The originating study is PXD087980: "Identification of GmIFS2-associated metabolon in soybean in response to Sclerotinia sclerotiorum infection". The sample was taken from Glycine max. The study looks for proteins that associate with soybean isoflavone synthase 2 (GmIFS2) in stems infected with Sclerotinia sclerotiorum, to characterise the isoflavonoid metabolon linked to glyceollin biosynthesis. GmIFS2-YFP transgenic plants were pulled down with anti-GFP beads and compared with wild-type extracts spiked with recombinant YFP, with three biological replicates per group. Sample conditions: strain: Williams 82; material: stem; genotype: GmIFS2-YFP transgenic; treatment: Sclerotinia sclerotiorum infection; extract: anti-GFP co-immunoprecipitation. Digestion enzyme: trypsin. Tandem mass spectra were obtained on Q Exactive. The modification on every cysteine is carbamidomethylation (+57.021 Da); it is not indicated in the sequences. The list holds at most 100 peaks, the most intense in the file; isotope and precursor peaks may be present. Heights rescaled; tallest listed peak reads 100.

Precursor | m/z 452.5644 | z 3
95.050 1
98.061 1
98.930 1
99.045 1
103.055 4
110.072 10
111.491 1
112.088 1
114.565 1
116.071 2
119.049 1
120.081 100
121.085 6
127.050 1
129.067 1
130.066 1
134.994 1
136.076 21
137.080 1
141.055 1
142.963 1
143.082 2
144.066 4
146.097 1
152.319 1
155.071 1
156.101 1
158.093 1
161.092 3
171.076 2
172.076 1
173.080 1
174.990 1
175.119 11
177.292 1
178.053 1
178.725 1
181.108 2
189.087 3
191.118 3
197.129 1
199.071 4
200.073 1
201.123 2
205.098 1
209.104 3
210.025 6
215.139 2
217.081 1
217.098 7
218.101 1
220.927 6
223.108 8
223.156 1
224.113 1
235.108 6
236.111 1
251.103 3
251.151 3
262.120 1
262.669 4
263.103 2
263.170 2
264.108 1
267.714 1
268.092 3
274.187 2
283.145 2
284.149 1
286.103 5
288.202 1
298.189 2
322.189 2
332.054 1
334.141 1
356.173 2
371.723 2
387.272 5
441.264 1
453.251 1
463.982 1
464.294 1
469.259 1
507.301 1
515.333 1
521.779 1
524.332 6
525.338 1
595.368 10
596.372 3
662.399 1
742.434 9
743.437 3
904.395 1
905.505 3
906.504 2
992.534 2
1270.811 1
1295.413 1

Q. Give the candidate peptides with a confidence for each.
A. FDTSYFAHLVR
Match probability: 99%

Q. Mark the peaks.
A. imm(H) (110.072); imm(R-NH3) (112.088); imm(F) (120.081); imm(F) isotope (121.085); imm(Y) (136.076); imm(Y) isotope (137.080); y1-NH3 (158.093); int(TS-CO) (161.092); int(TS-H2O) (171.076); y1 (175.119); int(AH-CO) (181.108); int(TS) (189.087); int(DT-H2O) (199.071); int(DT-H2O) isotope (200.073); int(AH) (209.104); int(DT) (217.081); int(SY-CO) (223.108); int(HL-CO) (223.156); int(SY-CO) isotope (224.113); a2 (235.108); a2 isotope (236.111); int(SY) (251.103); int(HL) (251.151); y4^2+ (262.669); b2 (263.103); y4^2+ isotope (263.170); b2 isotope (264.108); y2 (274.187); y5^2+ (298.189); int(AHL) (322.189); int(FAH) (356.173); y6^2+ (371.723); y3 (387.272); int(FAHL) (469.259); y4-NH3 (507.301); y4 (524.332); y4 isotope (525.338); y5 (595.368); y5 isotope (596.372); y6 (742.434); y6 isotope (743.437); y7 (905.505); y7 isotope (906.504); y8 (992.534)

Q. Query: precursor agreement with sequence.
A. The m/z calculates to 452.5629, so the error is +3.2 ppm.

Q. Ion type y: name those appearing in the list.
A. y1, y2, y3, y4, y5, y6, y7 and y8.

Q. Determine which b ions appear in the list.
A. b2.